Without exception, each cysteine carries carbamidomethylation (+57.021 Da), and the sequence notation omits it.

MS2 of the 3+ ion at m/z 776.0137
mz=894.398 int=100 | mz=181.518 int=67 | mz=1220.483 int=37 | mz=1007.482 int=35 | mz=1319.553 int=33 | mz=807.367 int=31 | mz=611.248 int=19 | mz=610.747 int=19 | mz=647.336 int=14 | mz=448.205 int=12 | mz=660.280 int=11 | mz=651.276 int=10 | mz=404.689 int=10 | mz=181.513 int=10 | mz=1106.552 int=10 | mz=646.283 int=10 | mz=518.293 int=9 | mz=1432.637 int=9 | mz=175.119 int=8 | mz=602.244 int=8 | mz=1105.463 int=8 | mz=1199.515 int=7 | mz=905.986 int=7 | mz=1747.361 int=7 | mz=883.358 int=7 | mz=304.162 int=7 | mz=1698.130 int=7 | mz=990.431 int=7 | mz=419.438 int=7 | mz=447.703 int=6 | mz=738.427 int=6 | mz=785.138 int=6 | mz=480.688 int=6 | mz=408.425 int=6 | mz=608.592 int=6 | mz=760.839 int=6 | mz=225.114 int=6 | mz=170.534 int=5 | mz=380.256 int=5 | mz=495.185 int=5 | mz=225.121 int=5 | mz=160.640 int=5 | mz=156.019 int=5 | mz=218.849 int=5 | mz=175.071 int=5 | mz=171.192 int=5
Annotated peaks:
175.119 → y1 +R
304.162 → y2 +E
518.293 → y4 +TL
647.336 → y5 +E
807.367 → y6 +C
894.398 → y7 +S
447.703 → y7^2
1007.482 → y8 +I
1106.552 → y9 +V
175.071 → b2 +SS
1105.463 → b9
1220.483 → b10 +D
610.747 → b10^2
1319.553 → b11 +V
660.280 → b11^2
1432.637 → b12 +I
651.276 → b11-H2O^2
611.248 → b10^2+i
Top candidate: SSYSRDDFFDVISCETLER
Match probability: 99%
Competing matches: none
Theoretical neutral mass: 2325.0219 Da
Precursor error: -1.1 ppm
Intensity explained: 60%
Bonds covered: 10 of 18
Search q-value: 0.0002
Source protein: DFDF domain-containing protein (CHLRE_08g378000v5, A0A2K3DHU8)
Residues: 290-308
Organism: Chlamydomonas reinhardtii
Order taken from the database: Y3-F9, T16-L17

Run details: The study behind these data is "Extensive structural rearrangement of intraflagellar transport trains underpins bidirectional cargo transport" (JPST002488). Organism(s): Chlamydomonas reinhardtii. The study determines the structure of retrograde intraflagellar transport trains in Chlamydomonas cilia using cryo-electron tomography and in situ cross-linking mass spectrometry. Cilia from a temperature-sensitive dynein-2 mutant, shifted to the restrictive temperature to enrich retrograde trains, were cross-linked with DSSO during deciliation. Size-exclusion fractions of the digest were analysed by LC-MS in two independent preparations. Recorded for this sample: strain: CC-4422 (dhc1b-3, mt+); genotype: dhc1b-3 temperature-sensitive dynein-2 heavy chain mutant; material: cilia; treatment: 34 °C for 10 hours, in situ DSSO cross-linking; medium: Tris-acetate-phosphate (TAP); extract: DSSO cross-linked peptides, size exclusion chromatography fraction; fraction: SEC C4. The proteins had been digested by trypsin. Recorded on Orbitrap Eclipse.